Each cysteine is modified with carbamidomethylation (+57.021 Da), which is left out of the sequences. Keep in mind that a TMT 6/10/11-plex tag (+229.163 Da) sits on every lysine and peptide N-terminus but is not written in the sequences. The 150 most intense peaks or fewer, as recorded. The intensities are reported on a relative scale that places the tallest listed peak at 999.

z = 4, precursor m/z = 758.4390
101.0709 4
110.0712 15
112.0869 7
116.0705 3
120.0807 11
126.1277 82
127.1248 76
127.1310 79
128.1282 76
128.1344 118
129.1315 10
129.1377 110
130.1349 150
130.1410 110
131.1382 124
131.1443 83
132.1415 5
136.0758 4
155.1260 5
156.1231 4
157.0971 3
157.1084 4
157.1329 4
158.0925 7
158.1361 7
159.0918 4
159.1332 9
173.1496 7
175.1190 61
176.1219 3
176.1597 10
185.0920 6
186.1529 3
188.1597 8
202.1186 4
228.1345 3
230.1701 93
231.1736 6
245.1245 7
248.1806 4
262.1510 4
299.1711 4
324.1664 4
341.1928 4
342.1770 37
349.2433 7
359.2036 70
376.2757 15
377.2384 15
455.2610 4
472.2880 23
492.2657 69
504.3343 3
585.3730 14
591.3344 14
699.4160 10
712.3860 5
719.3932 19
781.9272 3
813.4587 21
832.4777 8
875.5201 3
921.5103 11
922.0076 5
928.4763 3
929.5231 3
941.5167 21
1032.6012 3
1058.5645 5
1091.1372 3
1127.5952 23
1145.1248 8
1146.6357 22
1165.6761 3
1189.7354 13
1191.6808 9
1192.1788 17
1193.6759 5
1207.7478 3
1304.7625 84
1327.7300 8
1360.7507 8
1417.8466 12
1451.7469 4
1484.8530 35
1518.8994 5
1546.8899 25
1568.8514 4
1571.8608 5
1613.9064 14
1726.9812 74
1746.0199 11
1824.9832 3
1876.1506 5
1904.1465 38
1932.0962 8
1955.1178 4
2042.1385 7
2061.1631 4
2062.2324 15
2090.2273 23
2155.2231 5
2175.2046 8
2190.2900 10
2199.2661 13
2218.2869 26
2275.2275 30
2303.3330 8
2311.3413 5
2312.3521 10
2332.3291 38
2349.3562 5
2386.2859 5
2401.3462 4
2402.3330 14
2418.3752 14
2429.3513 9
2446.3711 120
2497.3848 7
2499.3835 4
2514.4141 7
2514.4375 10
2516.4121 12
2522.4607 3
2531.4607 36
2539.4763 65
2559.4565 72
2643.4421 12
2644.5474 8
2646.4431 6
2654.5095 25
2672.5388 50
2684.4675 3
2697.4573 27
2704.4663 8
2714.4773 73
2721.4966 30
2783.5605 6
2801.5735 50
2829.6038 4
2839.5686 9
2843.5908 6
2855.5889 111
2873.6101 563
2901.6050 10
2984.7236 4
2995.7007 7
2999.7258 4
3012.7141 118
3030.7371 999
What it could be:
1. FDVQLKDLEKWQNNLLPSR [99%]
PTMs: only the fixed ones
Chemical formula: C130[13C]12H227N32[15N]3O37
Monoisotopic mass: 3029.7271 Da
Error: -0.1 ppm
Matched intensity: 70%
Bond coverage: 18 of 18
From protein: Small ribosomal subunit protein uS8 (RPS15A, P62244)
Taxon: Homo sapiens
Precursor neutral mass: 3029.727 Da
Fragment ions: 3030.74 [prec] | 130.13 [tag reporter] | 131.14 [tag reporter] | 2446.37 [b14] | 128.13 [tag reporter] | 129.14 [tag reporter] | 130.14 [tag reporter] | 230.17 [intact tag] | 1304.76 [b7] | 131.14 [tag reporter] | 126.13 [tag reporter] | 127.13 [tag reporter] | 127.12 [tag reporter] | 128.13 [tag reporter] | 1726.98 [y12] | 2559.46 [b15] | 359.20 [y3] | 492.27 [b2] | 2539.48 [y17] | 175.12 [y1] | 2672.54 [b16] | 2332.33 [b13] | 1904.15 [b10] | 342.18 [y3-NH3] | 2531.46 [a15] | 1484.85 [y10] | 2218.29 [b12] | 2654.51 [y18] | 1546.89 [b9] | 1127.60 [y9] | 2090.23 [b11] | 472.29 [y4] | 813.46 [y7] | 941.52 [y8] | 719.39 [b4] | 377.24 [b1] | 2062.23 [a11] | 2418.38 [a14] | 1613.91 [y11] | 591.33 [b3] | 585.37 [y5] | 1189.74 [b6] | 2199.27 [y14] | 1417.85 [b8] | 921.51 [y13^2+] | 120.08 [Imm-F] | 2190.29 [a12] | 699.42 [y6] | 2312.35 [y15] | 129.13 [tag reporter] | 2429.35 [b14-NH3] | 832.48 [b5] | 2644.55 [a16] | 349.24 [a1] | 245.12 [y2-NH3] | 158.09 [y1-NH3] | 112.09 [Imm-R-NH3] | 231.17 [intact tag isotope] | 1876.15 [a10] | 132.14 [tag reporter isotope] | 922.01 [y13^2+ isotope] | 1518.90 [a9] | 455.26 [y4-NH3] | 341.19 [y3-H2O] | 262.15 [y2] | 157.11 [y1-H2O] | 159.09 [Imm-W] | 101.07 [Imm-Q] | 228.13 [y4-NH3^2+] | 1824.98 [y13-NH3] | 2522.46 [y17-NH3] | 176.12 [y1 isotope] | 1091.14 [y14-H2O^2+]

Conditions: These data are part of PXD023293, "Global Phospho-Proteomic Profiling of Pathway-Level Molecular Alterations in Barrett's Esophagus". The sample was prepared from Homo sapiens. Protease used: trypsin. MS instrument: Q Exactive HF-X. Multiply charged fragments may be listed at their singly charged m/z, since the data were charge-deconvoluted.